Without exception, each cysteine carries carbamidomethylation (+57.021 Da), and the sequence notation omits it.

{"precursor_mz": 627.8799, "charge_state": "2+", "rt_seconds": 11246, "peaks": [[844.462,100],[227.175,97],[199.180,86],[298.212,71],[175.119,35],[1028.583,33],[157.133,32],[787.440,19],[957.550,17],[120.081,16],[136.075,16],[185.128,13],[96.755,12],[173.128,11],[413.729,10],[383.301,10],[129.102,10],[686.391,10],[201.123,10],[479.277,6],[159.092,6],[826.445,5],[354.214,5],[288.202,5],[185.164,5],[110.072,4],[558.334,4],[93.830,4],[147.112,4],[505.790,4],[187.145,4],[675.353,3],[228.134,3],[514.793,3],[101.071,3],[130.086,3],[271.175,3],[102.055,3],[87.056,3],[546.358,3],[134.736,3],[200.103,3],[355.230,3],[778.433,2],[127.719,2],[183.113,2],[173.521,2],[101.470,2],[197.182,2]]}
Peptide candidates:
* LLAIGTQNGVIR - confident, 99%
PTMs: none; Chemical formula: C55H99N17O16; Matched intensity: 79%; Backbone bonds with an ion: 8 of 11; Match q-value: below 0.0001; Neutral mass: 1253.745 Da; Order taken from the database: N8-V10
Interpreted peaks: [(87.056, "Imm-N"), (101.071, "Imm-Q"), (157.133, "int LA-28"), (175.119, "y1"), (185.128, "int LA"), (199.180, "a2"), (227.175, "b2"), (271.175, "y2-17"), (288.202, "y2"), (298.212, "b3"), (413.729, "y8-18^2+"), (479.277, "y9^2+"), (505.790, "y10-18^2+"), (514.793, "y10^2+"), (558.334, "y5"), (686.391, "y6"), (787.440, "y7"), (826.445, "y8-18"), (844.462, "y8"), (957.550, "y9"), (1028.583, "y10")]

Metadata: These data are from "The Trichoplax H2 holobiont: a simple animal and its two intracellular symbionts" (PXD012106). Organism(s): Trichoplax sp. H2. Sample conditions: material: whole animals. Protease: trypsin. Instrument: Q Exactive, HCD.